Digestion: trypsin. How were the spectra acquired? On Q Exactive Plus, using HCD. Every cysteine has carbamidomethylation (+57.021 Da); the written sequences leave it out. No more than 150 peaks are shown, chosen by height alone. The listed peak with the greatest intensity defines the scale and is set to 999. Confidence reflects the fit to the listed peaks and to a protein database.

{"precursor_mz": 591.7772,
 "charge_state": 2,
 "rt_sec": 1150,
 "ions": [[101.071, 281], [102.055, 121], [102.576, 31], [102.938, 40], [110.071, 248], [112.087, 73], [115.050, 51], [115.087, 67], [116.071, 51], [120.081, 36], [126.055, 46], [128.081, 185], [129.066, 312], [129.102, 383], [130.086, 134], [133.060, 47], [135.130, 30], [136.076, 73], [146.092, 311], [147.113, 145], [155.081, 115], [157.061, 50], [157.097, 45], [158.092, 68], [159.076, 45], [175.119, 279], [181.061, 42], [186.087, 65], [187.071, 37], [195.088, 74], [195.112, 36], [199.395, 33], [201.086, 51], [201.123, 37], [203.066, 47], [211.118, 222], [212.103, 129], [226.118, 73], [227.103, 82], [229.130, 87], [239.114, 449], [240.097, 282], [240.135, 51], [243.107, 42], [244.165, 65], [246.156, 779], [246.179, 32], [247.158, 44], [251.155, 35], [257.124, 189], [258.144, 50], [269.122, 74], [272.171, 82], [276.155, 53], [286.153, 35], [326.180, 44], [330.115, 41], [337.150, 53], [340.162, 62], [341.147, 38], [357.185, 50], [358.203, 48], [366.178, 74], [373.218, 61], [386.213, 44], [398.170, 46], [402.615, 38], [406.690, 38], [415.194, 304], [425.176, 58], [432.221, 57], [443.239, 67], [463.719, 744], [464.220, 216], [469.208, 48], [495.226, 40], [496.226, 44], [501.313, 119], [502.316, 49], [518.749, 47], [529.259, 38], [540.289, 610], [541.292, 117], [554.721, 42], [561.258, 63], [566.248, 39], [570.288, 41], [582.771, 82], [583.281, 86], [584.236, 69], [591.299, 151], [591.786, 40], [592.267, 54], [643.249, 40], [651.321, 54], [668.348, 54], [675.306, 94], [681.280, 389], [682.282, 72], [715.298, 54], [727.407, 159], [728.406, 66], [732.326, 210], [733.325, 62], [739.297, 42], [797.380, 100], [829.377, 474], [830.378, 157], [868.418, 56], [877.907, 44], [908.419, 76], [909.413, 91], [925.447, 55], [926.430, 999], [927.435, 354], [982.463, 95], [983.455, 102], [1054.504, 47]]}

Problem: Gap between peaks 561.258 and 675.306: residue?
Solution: Subtraction gives 114.048, which matches the residue mass of asparagine (N) (114.043).

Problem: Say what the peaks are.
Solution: 926.430 (y9), 246.156 (y2), 463.719 (y9²⁺), 829.377 (y8), 239.114 (b2-H2O), 927.435 (y9 isotope), 415.194 (y8²⁺), 240.097 (b2-NH3), 101.071 (a1), 175.119 (y1), 464.220 (y9²⁺ isotope), 732.326 (y7), 257.124 (b2), 830.378 (y8 isotope), 102.055 (imm(E)), 155.081 (int PG), 675.306 (y6), 909.413 (y9-NH3), 229.130 (a2), 582.771 (precursor-H2O²⁺), 908.419 (y9-H2O), 366.178 (int PPGN), 269.122 (int PGN), 226.118 (int QP), 112.087 (imm(R-NH3)), 158.092 (y1-NH3), 561.258 (y5), 733.325 (y7 isotope), 432.221 (y4), 715.298 (y7-NH3), 337.150 (b3-NH3), 201.086 (int EA), 1054.504 (y10), 518.749 (y10-H2O²⁺), 398.170 (int PGNE), 159.076 (int AD-CO), 247.158 (y2 isotope), 326.180 (a3), 187.071 (int AD), 195.112 (int PP)

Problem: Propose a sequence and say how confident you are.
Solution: QQPPGNEADAR (prob. 99%)
Likely co-fragmented peptide: GAAGGAEQPGPGGR, charge 2, m/z 591.28; its peaks: 129.066 (b2), 386.213 (y4), 443.239 (y5), 540.289 (y6), 668.348 (y7), 925.447 (y10), 982.463 (y11)